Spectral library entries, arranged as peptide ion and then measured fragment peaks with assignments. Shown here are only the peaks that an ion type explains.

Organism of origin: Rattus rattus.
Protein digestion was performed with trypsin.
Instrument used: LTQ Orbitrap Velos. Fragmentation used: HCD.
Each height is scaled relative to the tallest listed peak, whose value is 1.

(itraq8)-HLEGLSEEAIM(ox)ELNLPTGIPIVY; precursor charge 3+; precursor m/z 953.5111
<pre>
1270.661 Th, 0.25 (b9)
1199.618 Th, 0.18 (b8)
923.518 Th, 0.15 (b6-18)
854.501 Th, 0.23 (b5)
826.509 Th, 0.18 (a5)
765.886 Th, 0.17 (b11^2)
741.419 Th, 0.18 (b4)
684.395 Th, 0.30 (b3)
635.832 Th, 1.00 (b9^2)
626.825 Th, 0.18 (b9-18^2)
600.313 Th, 0.74 (b8^2)
555.355 Th, 0.26 (b2)
535.791 Th, 0.27 (b7^2)
471.269 Th, 0.18 (b6^2)
442.270 Th, 0.54 (b1)
390.169 Th, 0.25 (IM(ox)E internal)
341.218 Th, 0.43 (LNL internal)
310.212 Th, 0.29 (PIV internal)
305.208 Th, 0.22 (cleaved tag)
281.150 Th, 0.28 (y2)
256.129 Th, 0.38 (PTG internal)
238.119 Th, 0.37 (PTG-18 internal)
182.081 Th, 0.28 (y1)
136.076 Th, 0.22 (imm. Y)
</pre>
Conf.: good